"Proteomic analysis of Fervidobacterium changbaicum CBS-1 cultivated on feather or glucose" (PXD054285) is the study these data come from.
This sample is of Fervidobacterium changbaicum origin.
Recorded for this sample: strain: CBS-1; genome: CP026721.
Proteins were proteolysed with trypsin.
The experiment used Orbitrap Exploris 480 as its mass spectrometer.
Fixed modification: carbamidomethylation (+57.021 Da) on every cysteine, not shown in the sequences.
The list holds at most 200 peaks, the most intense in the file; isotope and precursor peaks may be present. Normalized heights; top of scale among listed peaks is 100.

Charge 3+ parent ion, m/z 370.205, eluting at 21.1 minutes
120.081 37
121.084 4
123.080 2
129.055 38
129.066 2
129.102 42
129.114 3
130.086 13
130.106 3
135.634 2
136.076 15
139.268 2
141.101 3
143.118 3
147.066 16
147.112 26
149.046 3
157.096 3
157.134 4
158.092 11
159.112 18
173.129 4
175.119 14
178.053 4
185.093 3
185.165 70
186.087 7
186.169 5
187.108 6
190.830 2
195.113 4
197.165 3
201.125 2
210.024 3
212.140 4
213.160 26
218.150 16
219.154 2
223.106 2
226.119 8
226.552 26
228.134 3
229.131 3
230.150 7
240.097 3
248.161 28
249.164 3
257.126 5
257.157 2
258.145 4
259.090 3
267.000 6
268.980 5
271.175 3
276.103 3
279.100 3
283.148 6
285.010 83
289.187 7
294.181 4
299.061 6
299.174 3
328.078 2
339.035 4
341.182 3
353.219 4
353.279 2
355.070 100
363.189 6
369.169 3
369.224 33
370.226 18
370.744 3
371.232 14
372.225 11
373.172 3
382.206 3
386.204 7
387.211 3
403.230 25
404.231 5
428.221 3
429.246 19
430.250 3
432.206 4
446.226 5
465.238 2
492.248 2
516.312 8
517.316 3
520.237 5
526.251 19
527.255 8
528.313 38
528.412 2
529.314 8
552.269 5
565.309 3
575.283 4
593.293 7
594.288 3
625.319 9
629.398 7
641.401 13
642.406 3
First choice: TKESFINAAK, probability 0.99
Calculated mass: 1107.5924 Da
Bond coverage: 7 of 9
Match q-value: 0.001
Species: Fervidobacterium changbaicum
Measured neutral mass: 1107.593 Da
Residues whose order the peaks leave open: T1-K2, E3-S4
Explained peaks: imm. F = 120.081 | imm. F iso1 = 121.084 | y1-H2O = 129.102 | y1-NH3 = 130.086 | y1-H2O iso1 = 130.106 | y1 = 147.112 | y2-NH3 = 201.125 | b2-H2O = 212.140 | y2 = 218.150 | y2 iso1 = 219.154 | b2 = 230.150 | y3-H2O = 271.175 | y3 = 289.187 | b3-H2O = 341.182 | y4-NH3 = 386.204 | y4-NH3 iso1 = 387.211 | y4 = 403.230 | y4 iso1 = 404.231 | b4 = 446.226 | y5 = 516.312 | y5 iso1 = 517.316 | b5-H2O = 575.283 | b5 = 593.293